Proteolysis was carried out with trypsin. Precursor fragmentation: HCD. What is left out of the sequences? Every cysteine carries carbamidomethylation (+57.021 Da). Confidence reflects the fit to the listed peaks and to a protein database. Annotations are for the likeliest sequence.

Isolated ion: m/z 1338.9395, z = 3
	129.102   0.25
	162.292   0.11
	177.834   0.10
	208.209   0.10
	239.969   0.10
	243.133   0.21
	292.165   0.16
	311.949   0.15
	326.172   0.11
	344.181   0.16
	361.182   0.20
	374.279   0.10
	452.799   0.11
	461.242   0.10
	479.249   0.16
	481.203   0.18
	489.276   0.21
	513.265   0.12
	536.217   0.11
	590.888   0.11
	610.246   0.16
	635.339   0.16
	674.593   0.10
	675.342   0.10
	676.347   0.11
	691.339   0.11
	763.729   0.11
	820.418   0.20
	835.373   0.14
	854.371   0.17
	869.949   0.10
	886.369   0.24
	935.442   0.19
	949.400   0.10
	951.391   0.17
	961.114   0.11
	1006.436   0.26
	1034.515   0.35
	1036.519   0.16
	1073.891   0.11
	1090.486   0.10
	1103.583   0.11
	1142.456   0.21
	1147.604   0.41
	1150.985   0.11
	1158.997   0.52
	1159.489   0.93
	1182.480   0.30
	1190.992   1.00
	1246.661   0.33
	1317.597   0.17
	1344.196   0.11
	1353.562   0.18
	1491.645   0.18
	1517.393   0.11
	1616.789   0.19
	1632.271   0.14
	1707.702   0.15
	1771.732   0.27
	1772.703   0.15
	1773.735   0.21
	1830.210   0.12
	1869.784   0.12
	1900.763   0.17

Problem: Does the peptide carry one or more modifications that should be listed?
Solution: Yes, it bears oxidation on M27.

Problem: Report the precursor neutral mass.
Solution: It comes to 4013.797 Da, via (m/z − 1.00728) × 3.

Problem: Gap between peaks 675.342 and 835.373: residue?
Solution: With a residue mass of 160.031, cysteine (C) with carbamidomethylation matches the gap of 160.031.

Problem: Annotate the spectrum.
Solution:
m/z 243.133: b2
m/z 292.165: internal-YK
m/z 326.172: b3-H2O
m/z 344.181: b3
m/z 361.182: y3
m/z 481.203: internal-PPGND
m/z 489.276: y4
m/z 610.246: internal-PPGNDE
m/z 635.339: b5
m/z 675.342: y6
m/z 820.418: b7
m/z 835.373: y7
m/z 854.371: y15-CH4SO^2
m/z 886.369: y15^2
m/z 935.442: b8
m/z 1006.436: y9
m/z 1034.515: b9
m/z 1142.456: y20^2
m/z 1147.604: b10
m/z 1158.997: y21-CH4SO^2
m/z 1159.489: y21-CH4SO^2 iso1
m/z 1182.480: y21-NH3^2
m/z 1190.992: y21^2
m/z 1246.661: b11
m/z 1317.597: precursor-CH4SO^3
m/z 1771.732: y15
m/z 1900.763: y16

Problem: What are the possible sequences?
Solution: LETYKNADVLVAESTPPGNDEPYTEQM(ox)GNCGEKGER
Confidence: 99%
Close rivals: none found

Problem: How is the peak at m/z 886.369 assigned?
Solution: What appears at m/z 886.369 is y15^2, namely the last 15 residues (PYTEQMGNCGEKGER), charge 2+.

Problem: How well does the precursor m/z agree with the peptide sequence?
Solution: theoretical_mz=1338.9371; error=+1.8 ppm.

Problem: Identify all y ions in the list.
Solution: y3, y4, y6, y7, y9, y15, y16, y20 and y21.

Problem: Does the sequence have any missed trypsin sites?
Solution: 2 missed, following K5 and K33.